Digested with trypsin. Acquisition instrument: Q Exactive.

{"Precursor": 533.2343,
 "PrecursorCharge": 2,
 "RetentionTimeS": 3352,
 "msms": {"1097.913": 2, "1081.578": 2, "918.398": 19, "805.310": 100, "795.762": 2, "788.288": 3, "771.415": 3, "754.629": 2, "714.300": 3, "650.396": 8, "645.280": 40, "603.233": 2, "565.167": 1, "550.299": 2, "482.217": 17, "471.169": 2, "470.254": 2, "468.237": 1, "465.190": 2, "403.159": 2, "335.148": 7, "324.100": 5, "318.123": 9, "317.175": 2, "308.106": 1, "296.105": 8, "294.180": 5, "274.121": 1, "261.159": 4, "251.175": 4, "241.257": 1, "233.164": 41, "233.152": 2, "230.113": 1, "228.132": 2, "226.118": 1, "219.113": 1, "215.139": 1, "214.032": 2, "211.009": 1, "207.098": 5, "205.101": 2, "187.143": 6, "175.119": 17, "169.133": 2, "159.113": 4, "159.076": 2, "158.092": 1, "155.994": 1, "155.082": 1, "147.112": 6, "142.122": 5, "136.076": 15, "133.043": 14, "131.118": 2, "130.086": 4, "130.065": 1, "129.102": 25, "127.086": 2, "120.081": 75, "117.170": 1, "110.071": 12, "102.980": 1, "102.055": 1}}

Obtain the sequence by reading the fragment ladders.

Precursor m/z = 533.2343, charge = 2+, neutral mass = 1064.454 Da.

y ions, from the C-terminus, starting at water plus a proton (19.018):
y1 175.119: +156.101 = R
y2 335.148: +160.029 = C(+57.02)
y3 482.217: +147.069 = F
y4 645.280: +163.063 = Y
y5 805.310: +160.030 = C(+57.02)
y6 918.398: +113.088 = L/I
Between the last y ion and the whole peptide (MH+): 147.06 = F

It matches FLC(cam)YFC(cam)R, which is 1064.457 Da by calculation. The ladders do not distinguish L from I.

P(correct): 99%
Explained peaks: 120.081 Imm-F, 133.043 Imm-C(cam), 136.076 Imm-Y, 158.092 y(1)-NH3, 175.119 y(1), 233.164 a(2), 261.159 b(2), 274.121 int. LC(cam), 296.105 int. C(cam)Y-CO, 308.106 int. FC(cam), 318.123 y(2)-NH3, 324.100 int. C(cam)Y, 335.148 y(2), 403.159 y(5)²⁺, 465.190 y(3)-NH3, 471.169 int. C(cam)YF, 482.217 y(3), 645.280 y(4), 788.288 y(5)-NH3, 805.310 y(5), 918.398 y(6)